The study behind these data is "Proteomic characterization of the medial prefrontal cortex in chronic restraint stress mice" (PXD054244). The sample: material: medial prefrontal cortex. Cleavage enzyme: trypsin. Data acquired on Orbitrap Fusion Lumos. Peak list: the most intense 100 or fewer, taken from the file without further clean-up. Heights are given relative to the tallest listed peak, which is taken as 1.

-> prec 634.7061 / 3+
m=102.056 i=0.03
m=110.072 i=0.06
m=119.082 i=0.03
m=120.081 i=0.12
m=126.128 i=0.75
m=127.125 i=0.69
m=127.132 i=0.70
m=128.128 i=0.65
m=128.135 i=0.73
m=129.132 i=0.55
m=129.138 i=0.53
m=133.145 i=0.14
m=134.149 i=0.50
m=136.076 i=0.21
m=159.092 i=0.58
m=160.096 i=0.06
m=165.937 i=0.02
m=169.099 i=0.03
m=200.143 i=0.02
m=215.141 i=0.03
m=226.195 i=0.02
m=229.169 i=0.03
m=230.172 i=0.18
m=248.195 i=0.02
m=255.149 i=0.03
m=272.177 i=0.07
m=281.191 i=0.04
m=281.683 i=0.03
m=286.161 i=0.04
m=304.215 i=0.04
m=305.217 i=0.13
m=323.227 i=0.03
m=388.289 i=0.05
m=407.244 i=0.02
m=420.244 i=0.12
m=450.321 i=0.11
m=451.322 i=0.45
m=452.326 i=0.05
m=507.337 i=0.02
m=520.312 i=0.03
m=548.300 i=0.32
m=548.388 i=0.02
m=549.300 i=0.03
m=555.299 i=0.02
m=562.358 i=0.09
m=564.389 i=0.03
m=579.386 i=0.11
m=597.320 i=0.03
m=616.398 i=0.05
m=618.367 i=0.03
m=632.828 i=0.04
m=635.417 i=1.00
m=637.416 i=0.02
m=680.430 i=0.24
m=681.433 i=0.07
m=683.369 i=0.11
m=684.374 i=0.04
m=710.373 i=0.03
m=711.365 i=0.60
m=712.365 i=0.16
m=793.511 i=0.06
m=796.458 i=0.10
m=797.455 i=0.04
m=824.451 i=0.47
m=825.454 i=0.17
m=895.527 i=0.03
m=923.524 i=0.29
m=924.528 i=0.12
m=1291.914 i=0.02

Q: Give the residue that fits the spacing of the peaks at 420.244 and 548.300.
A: They sit 128.056 apart, and that matches glutamine (Q) (residue mass 128.059).

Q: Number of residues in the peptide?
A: 10 amino acid residues.

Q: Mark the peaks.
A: 126.128 tag reporter, 127.125 tag reporter, 127.132 tag reporter, 128.128 tag reporter, 128.135 tag reporter, 129.132 tag reporter, 129.138 tag reporter, 133.145 tag reporter, 134.149 tag reporter, 136.076 imm. Y, 159.092 imm. W, 160.096 imm. W iso1, 215.141 internal LT, 281.683 y2-NH3 2+, 305.217 tag ion, 420.244 b1, 451.322 y1, 452.326 y1 iso1, 520.312 a2, 548.300 b2, 549.300 b2 iso1, 562.358 y2-NH3, 579.386 y2, 680.430 y3, 681.433 y3 iso1, 683.369 a3, 684.374 a3 iso1, 711.365 b3, 712.365 b3 iso1, 793.511 y4, 796.458 a4, 797.455 a4 iso1, 824.451 b4, 825.454 b4 iso1, 895.527 a5, 923.524 b5, 924.528 b5 iso1

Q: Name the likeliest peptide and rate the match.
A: [TMTpro]-DQYLVWLTQK[TMTpro]
ID confidence: 99%

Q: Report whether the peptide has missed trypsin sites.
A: Missed cleavages: none.

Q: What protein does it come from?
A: Phosphatidylinositol 3-kinase regulatory subunit beta (Pik3r2, O08908), residues 569 to 578.

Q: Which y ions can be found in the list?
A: y1, y2, y3 and y4.